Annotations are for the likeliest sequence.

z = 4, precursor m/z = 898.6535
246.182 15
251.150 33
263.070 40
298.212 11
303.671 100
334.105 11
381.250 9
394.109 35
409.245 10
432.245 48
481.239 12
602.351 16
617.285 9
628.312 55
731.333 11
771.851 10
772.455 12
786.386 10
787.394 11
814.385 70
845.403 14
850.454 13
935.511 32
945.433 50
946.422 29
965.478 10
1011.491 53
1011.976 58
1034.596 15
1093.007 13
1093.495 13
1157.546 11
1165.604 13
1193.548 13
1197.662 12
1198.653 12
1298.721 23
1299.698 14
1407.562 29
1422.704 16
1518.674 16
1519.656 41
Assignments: 246.182 y2, 409.245 y3, 850.454 y7, 965.478 y8, 1165.604 y10, 1422.704 y12, 1011.491 y17^2, 1093.007 y18^2, 1157.546 y19^2, 251.150 b2, 481.239 b4, 628.312 b5, 814.385 b6, 945.433 b7, 1407.562 b11, 786.386 a6, 334.105 M[Oxidation]DA internal, 394.109 MM[Oxidation]D internal
Putative peptide: HLTEFWMM[Oxidation]DAEYPFMSHEQSLDLQEAYVK (high)
PTMs: oxidation on M8 | Elemental formula: C162H231N37O50S3 | Intensity explained: 45% | Bond coverage: 14 of 28 | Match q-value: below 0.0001 | From protein: Asparagine--tRNA ligase (asnS, Q8DTM2) | Protein's organism: Streptococcus mutans | Measured neutral mass: 3590.585 Da | Order not fixed by the main ion series: H1-L2, T3-E4, M8-A10, P13-H17, E18-Q19, S20-L21, L23-A26, V28-K29

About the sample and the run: The sample derives from Streptococcus mutans serotype C. Sample details: material: cytoplasmic membrane; medium: Terleckyj defined medium; genotype: wild type. Proteins were digested with trypsin. Analysis was carried out on Q Exactive HF.